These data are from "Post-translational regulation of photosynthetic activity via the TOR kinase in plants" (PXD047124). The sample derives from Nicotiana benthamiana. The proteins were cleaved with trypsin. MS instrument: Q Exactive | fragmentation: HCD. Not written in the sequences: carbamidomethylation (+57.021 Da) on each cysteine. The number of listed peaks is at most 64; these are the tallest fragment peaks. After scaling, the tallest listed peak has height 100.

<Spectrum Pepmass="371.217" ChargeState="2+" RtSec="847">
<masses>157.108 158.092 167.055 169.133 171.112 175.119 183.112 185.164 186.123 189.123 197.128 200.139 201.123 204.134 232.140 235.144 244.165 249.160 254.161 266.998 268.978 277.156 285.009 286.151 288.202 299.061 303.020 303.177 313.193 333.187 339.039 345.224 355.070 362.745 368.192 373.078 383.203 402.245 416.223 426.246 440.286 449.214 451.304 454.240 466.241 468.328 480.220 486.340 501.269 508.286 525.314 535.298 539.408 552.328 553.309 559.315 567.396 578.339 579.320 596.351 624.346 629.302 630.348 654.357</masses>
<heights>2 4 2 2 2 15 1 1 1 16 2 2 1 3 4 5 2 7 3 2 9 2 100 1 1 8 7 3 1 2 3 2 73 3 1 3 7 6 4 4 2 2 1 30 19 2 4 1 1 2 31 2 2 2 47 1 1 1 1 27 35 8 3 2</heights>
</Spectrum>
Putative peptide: RPEAVAV
ID confidence: 0.98
Alternative assignments: none close
Formula: C32H56N10O10; Explained intensity: 38%; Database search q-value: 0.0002; Measured neutral mass: 740.419 Da
Peaks accounted for:
- 189.123: y2 +AV
- 254.161: b2 +RP
- 383.203: b3 +E
- 454.240: b4 +A
- 553.309: b5 +V
- 277.156: b5(2+)
- 624.346: b6 +A
- 171.112: y2-H2O
- 535.298: b5-H2O
- 426.246: a4
- 525.314: a5
- 596.351: a6